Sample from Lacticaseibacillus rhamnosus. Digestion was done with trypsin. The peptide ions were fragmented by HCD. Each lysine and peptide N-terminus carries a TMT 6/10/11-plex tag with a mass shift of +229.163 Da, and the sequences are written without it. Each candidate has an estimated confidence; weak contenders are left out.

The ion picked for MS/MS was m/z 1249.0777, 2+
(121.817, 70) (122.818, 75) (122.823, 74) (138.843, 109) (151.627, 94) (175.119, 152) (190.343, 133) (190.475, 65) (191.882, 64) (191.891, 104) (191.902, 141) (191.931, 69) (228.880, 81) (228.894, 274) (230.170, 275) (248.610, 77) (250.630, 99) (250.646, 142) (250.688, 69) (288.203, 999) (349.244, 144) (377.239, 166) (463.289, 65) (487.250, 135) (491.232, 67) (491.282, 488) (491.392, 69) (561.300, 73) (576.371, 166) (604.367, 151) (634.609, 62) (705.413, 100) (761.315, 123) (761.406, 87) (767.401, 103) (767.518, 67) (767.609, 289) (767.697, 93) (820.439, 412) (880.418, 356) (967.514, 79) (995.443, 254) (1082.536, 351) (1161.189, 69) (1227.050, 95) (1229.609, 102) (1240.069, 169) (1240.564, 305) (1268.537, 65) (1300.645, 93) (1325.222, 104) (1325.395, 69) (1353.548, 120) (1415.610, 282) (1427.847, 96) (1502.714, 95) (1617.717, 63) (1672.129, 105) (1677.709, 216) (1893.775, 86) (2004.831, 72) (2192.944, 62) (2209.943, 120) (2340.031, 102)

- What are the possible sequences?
  #1 FNITDFDFASDDTMSSADLR [99%]

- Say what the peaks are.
  175.119	y1
230.170	cleaved tag
288.203	y2
349.244	a1
377.239	b1
463.289	a2
491.282	b2
561.300	y5
576.371	a3
604.367	b3
705.413	b4
820.439	b5
880.418	y8
967.514	b6
995.443	y9
1082.536	b7
1229.609	b8
1240.069	prec-H2O++
1240.564	prec-NH3++
1268.537	y12
1300.645	b9
1415.610	y13
1502.714	b11
1617.717	b12
1677.709	y15
1893.775	y17
2209.943	b18

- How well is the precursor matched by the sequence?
  That is an error of +3.6 ppm, since the calculated m/z is 1249.0732.

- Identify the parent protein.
  Dipeptidase (CYJ91_09000, A0AAP8LW06), residues 193 to 212 (shared; other genes: 2).

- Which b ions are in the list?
  b1, b2, b3, b4, b5, b6, b7, b8, b9, b11, b12 and b18.